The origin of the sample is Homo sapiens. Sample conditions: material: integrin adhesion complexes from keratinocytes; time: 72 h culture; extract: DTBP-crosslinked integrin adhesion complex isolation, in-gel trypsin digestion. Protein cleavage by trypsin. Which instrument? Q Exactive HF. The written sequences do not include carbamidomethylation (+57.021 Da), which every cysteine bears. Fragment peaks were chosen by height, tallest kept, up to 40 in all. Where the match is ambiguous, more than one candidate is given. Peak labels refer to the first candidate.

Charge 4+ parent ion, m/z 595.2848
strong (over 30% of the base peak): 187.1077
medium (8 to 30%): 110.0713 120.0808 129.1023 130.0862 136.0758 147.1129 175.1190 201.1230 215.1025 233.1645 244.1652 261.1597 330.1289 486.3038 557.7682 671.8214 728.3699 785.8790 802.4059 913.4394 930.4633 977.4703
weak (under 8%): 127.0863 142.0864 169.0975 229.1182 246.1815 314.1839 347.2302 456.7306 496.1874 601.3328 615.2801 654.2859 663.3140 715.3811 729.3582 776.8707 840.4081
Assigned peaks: -
Proposed sequence: unknown
Measured neutral mass: 2377.110 Da